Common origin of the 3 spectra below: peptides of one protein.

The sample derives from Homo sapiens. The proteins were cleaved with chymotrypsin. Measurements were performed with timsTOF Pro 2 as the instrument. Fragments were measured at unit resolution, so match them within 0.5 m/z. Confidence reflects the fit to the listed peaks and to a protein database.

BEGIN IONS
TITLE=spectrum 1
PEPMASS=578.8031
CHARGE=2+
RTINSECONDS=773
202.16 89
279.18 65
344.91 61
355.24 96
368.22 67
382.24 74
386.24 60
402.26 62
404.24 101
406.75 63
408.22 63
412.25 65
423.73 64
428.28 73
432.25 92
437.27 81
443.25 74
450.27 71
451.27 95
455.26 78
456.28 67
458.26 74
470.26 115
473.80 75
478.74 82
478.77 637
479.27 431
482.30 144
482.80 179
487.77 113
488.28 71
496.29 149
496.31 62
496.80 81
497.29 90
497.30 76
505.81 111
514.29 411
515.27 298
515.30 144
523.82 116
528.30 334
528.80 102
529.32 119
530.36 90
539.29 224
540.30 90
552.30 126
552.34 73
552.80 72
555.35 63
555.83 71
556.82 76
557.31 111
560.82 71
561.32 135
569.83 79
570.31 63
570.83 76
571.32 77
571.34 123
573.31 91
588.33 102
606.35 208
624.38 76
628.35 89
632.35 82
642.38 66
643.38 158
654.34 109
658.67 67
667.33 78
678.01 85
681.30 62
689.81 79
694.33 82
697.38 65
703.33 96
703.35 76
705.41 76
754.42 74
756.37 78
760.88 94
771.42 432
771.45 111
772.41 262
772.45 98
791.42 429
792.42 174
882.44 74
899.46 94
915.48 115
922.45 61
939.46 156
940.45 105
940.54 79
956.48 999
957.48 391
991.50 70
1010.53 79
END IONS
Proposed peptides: {"TVGQEKKGYF": "almost certain"}
Ions assigned: y_7++ 450.27, y_8++ 478.77, y_4-H2O+ or b_9++ 496.29, y_4+ 514.29, y_9++ 528.30, p-H2O++ 569.83, y_5-H2O+ 624.38, y_5+ 642.38, b_6+ 643.38, y_6+ 771.42, y_7-NH3+ 882.44, y_7+ 899.46, y_8-NH3+ 939.46, y_8-NH3+ isotope 940.45, y_8+ 956.48, y_8+ isotope 957.48, b_9+ 991.50

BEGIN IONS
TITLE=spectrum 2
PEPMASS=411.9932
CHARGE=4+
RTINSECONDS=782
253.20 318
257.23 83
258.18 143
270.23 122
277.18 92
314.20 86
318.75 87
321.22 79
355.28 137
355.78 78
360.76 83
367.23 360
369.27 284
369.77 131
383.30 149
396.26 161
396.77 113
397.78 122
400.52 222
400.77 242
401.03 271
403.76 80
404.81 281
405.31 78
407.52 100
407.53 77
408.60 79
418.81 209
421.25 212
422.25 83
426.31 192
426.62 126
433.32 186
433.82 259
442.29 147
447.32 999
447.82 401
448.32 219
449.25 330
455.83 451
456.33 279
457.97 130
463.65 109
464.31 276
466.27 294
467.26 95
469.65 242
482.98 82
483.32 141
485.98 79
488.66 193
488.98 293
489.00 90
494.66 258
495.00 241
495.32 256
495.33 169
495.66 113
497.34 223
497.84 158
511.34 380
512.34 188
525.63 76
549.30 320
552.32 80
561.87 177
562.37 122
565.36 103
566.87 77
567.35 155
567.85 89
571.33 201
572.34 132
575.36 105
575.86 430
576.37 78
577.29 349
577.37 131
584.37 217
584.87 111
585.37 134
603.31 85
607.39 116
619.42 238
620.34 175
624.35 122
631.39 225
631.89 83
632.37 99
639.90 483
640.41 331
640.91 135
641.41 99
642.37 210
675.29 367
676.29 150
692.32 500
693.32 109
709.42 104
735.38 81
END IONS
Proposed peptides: {"IRIPRTVGQEKKGY": "almost certain"}
Ions assigned: b_2+ 270.23, y_3+ 367.23, b_3+ 383.30, y_7++ 405.31, p-H2O++++ 407.53, b_7++ 418.81, b_8++ 447.32, y_4+ 495.32, b_9++ 511.34, b_10-H2O++ 566.87, b_10++ 575.86, y_5+ 624.35, b_11++ 639.90

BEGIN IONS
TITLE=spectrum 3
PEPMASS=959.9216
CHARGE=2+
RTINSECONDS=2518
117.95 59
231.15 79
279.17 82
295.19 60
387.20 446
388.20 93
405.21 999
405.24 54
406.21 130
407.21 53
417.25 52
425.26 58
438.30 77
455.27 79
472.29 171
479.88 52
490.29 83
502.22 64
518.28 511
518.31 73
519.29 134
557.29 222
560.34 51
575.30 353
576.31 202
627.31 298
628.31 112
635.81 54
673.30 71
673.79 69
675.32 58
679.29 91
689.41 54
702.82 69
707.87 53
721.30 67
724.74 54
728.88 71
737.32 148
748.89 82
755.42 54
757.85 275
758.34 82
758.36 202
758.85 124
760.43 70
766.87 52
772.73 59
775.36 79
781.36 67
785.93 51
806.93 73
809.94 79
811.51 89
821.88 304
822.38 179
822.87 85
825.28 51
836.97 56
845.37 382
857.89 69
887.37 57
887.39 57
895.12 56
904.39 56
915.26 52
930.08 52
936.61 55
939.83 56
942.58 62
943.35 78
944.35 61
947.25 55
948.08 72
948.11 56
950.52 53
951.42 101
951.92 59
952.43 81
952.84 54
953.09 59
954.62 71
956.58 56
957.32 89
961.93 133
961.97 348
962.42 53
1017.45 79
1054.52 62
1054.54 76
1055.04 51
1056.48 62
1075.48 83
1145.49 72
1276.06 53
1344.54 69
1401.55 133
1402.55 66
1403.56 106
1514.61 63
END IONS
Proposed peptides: {"EFQIGPCEGISMGDHLW": "almost certain"}
Ions assigned: b_3-H2O+ 387.20, b_3+ 405.21, y_3+ 455.27, y_8++ 479.88, a_4+ 490.29, b_4+ 518.28, b_5-H2O+ 557.29, b_5+ 575.30, y_5+ 627.31, y_5+ isotope 628.31, y_14-H2O++ 748.89, y_14++ 757.85, y_6+ or b_7-NH3+ 758.34, b_7+ 775.36, y_15++ 821.88, y_7+ 845.37, b_8-NH3+ 887.37, b_8+ 904.39, b_9-H2O+ 943.35, b_10-H2O+ 1056.48, y_12+ 1344.54, y_13+ 1401.55, y_13+ isotope 1402.55, y_14+ 1514.61

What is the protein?
Glutamine synthetase (GLUL, P15104).

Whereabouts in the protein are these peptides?
EFQIGPCEGISMGDHLW (203-219), IRIPRTVGQEKKGY (323-336), TVGQEKKGYF (328-337).

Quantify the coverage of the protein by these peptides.
The protein has 373 residues and they cover 32 of them (9%).